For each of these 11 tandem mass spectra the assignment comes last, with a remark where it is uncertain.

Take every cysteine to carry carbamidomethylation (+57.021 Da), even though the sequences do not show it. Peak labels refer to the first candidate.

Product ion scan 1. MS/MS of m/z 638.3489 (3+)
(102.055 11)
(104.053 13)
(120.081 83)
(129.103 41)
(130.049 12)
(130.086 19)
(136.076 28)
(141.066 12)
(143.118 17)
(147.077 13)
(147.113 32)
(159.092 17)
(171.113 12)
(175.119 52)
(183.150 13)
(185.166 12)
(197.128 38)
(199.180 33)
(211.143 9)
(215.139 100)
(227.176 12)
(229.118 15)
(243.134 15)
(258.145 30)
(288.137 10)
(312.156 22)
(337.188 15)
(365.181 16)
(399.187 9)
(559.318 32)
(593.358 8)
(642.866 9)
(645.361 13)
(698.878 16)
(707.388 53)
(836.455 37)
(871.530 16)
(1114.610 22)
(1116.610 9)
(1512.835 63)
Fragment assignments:
a(1): 102.06
y(1)-H2O: 129.10
y(1)-NH3: 130.09
internal AV-CO: 143.12
y(1): 147.11
internal AV: 171.11
internal LI-CO: 199.18
a(2): 215.14
internal LI: 227.18
internal VE: 229.12
b(2): 243.13
y(2)-H2O: 258.15
b(3)-H2O: 312.16
y(11)²⁺: 642.87
y(5): 645.36
y(12)-NH3²⁺: 698.88
y(12)²⁺: 707.39
y(7): 871.53
y(9): 1114.61
y(13): 1512.84
Sequence: ELSAVEGINELINRVEK (99%)

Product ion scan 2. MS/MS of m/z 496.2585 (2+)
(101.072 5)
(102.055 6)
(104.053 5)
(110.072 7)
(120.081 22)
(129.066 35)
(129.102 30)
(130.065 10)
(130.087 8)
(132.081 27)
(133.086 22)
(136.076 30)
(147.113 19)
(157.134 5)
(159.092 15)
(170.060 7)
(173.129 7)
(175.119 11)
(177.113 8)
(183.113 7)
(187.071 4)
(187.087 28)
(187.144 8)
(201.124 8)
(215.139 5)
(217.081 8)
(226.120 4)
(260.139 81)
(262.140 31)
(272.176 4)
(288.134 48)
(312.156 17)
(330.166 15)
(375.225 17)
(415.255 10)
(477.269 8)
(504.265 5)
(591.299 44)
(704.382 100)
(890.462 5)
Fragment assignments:
Imm-E: 102.06
y(1)-H2O: 129.10
y(1)-NH3: 130.09
y(1): 147.11
Imm-W: 159.09
internal LS-CO: 173.13
internal LS-H2O: 183.11
internal LS: 201.12
internal SE: 217.08
a(2): 260.14
y(2): 262.14
b(2): 288.13
internal LSE-H2O: 312.16
internal LSE: 330.17
y(3): 375.23
y(4): 504.27
y(5): 591.30
y(6): 704.38
y(7): 890.46
Sequence: TWLSEIDK (99%)

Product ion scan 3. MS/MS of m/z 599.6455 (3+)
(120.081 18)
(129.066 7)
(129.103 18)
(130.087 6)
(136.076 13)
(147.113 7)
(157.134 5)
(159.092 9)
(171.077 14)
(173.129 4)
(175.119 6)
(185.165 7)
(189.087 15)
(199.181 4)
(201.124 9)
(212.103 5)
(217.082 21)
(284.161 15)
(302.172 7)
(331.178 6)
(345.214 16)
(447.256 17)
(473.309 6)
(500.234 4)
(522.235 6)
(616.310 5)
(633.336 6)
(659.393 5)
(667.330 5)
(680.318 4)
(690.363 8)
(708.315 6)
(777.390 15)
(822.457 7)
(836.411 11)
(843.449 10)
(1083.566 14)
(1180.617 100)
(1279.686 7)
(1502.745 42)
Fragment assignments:
Imm-F: 120.08
y(1)-H2O: 129.10
y(1)-NH3: 130.09
Imm-Y: 136.08
y(1): 147.11
Imm-W: 159.09
internal SL-CO: 173.13
a(2): 189.09
internal SL: 201.12
internal PGG: 212.10
b(2): 217.08
internal TSL-H2O: 284.16
internal TSL: 302.17
y(3): 345.21
y(4): 473.31
b(5)-H2O: 500.23
internal PGGFY: 522.24
y(5): 659.39
internal PGGFYW: 708.32
y(6): 822.46
y(9): 1083.57
y(10): 1180.62
y(11): 1279.69
Sequence: TDTSLVPGGFYWKPTK (99%)

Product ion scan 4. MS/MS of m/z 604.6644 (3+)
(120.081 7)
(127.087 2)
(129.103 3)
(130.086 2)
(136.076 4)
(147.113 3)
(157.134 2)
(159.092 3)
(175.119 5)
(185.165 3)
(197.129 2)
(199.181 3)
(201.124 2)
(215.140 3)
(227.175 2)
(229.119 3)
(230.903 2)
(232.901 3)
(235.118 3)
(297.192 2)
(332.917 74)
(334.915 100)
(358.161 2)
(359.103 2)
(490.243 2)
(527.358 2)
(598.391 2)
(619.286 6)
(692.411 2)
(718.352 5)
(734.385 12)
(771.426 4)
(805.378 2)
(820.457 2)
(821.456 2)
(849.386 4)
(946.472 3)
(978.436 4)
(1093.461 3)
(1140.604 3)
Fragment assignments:
a(2): 127.09
y(1)-H2O: 129.10
y(1)-NH3: 130.09
y(1): 147.11
Imm-W: 159.09
y(5): 527.36
b(14)-H2O²⁺: 718.35
y(15)-H2O²⁺: 820.46
y(10): 1140.60
Sequence: GPGLPHLPSWDQPAVIK (60%)

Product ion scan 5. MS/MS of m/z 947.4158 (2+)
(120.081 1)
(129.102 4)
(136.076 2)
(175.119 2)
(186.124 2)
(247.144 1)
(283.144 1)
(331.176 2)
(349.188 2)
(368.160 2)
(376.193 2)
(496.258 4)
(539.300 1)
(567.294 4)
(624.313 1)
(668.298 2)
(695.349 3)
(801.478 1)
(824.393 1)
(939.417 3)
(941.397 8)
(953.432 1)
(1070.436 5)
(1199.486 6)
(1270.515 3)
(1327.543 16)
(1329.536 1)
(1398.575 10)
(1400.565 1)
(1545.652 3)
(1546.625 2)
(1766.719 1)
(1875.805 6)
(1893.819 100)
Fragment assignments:
Imm-F: 120.08
Imm-Y: 136.08
y(1): 175.12
b(2): 186.12
b(3)-H2O: 331.18
b(3): 349.19
internal GYF: 368.16
y(3): 376.19
b(4): 496.26
a(5): 539.30
b(5): 567.29
b(6): 624.31
y(5): 668.30
b(7): 695.35
b(8): 824.39
y(8): 941.40
b(9): 953.43
y(9): 1070.44
y(10): 1199.49
y(11): 1270.52
y(12): 1327.54
y(13): 1398.58
y(14): 1545.65
prec: 1893.82
Sequence: KGYFAGAEEGSEEYNSR (99%)

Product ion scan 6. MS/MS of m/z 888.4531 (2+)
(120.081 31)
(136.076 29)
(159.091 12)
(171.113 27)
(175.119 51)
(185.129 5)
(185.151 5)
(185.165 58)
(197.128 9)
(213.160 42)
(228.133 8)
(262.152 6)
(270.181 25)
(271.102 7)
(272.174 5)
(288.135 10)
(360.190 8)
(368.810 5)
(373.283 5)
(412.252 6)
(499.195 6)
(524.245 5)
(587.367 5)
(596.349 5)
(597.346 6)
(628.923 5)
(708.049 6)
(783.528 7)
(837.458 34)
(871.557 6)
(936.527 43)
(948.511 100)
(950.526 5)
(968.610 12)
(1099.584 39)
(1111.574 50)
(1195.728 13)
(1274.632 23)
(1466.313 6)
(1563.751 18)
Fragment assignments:
Imm-Y: 136.08
Imm-W: 159.09
y(1): 175.12
internal LA: 185.13
a(2): 185.17
b(2): 213.16
y(4): 587.37
y(6): 837.46
y(7): 936.53
y(8): 1099.58
y(12): 1563.75
Sequence: VLADDYYVSYLWLR (90%)

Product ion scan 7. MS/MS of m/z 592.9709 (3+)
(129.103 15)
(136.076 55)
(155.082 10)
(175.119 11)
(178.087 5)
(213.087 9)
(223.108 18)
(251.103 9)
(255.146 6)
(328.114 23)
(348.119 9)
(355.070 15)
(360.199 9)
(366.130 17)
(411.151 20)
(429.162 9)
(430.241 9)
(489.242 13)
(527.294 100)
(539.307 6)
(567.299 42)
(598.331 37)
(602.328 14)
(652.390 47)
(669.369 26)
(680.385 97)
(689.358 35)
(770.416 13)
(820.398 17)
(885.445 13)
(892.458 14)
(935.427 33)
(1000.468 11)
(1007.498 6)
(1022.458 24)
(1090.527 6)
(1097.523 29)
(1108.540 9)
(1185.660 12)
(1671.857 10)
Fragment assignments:
internal GP: 155.08
y(1): 175.12
internal PD: 213.09
y(2)-NH3: 255.15
internal PDD: 328.11
internal PDDT: 429.16
y(4): 430.24
y(5): 527.29
a(6): 539.31
b(6): 567.30
y(6): 598.33
a(7): 652.39
y(7): 669.37
b(7): 680.39
y(8): 770.42
y(9): 885.45
b(9): 892.46
y(10): 1000.47
b(10): 1007.50
b(11)-H2O: 1090.53
y(11): 1097.52
b(11): 1108.54
Sequence: RQGGPALPDDTAAPSAPR (99%)

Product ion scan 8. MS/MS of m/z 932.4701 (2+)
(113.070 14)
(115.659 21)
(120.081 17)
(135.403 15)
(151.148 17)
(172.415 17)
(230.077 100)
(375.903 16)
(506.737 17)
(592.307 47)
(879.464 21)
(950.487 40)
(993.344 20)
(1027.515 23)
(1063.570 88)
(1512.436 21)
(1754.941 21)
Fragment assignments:
b(2): 230.08
y(5): 592.31
y(8): 879.46
y(9): 950.49
y(10): 1063.57
Sequence: DNLEETVLASSIMNTVK (90%)

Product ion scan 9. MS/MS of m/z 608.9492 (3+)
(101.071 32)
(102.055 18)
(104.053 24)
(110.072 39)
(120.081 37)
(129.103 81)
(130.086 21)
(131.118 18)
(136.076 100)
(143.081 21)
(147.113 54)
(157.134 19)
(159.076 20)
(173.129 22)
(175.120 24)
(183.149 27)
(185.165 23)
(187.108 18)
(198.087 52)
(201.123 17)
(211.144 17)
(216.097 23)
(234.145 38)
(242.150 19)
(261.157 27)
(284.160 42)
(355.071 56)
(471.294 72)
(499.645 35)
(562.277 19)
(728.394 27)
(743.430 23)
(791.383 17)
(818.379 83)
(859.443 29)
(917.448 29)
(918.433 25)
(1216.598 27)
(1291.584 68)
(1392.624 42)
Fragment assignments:
Imm-Q: 101.07
Imm-E: 102.06
Imm-M: 104.05
y(1)-H2O: 129.10
y(1)-NH3: 130.09
Imm-Y: 136.08
y(1): 147.11
b(2): 159.08
y(2): 261.16
y(4): 471.29
y(6): 728.39
y(7): 859.44
Sequence: GTYETTNQAMQEPLNK (90%)

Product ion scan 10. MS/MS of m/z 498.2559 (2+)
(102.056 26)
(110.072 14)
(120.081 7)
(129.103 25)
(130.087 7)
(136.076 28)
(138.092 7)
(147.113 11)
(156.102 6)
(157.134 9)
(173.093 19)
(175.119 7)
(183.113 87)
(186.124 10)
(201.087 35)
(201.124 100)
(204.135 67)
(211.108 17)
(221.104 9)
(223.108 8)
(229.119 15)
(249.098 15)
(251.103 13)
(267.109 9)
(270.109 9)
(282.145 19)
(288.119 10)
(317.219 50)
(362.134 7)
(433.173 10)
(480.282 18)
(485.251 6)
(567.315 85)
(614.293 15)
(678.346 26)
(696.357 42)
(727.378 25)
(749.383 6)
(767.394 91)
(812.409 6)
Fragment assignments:
a(1): 102.06
y(1)-H2O: 129.10
y(1)-NH3: 130.09
Imm-Y: 136.08
y(1): 147.11
internal AE-CO: 173.09
y(2)-H2O: 186.12
internal AE: 201.09
a(2): 201.12
y(2): 204.14
b(2)-H2O: 211.11
internal SY-CO: 223.11
b(2): 229.12
internal SY: 251.10
internal AES-H2O: 270.11
b(3)-H2O: 282.15
internal AES: 288.12
y(3): 317.22
y(4): 480.28
y(5): 567.32
y(6)-H2O: 678.35
y(6): 696.36
y(7)-H2O: 749.38
y(7): 767.39
Sequence: EVAESYLGK (99%)

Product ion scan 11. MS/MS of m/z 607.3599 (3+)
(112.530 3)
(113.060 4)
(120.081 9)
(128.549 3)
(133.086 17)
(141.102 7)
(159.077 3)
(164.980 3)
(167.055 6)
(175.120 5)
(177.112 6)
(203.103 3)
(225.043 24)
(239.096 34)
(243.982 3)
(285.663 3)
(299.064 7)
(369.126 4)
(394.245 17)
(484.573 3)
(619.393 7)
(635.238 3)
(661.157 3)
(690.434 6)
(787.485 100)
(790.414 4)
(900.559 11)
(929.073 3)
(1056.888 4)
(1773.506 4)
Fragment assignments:
Imm-F: 120.08
y(1): 175.12
b(2): 203.10
y(7)²⁺: 394.25
y(5): 619.39
y(6): 690.43
y(7): 787.49
y(8): 900.56
Sequence: TTLGLAYSILPAFLLAR (90%)

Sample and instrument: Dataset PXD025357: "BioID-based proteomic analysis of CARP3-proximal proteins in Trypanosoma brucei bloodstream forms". Derived from Trypanosoma brucei. Digestion was done with trypsin. The mass spectrometer used for acquisition was Q Exactive. Charge deconvolution was applied to those fragments whose charge was readable.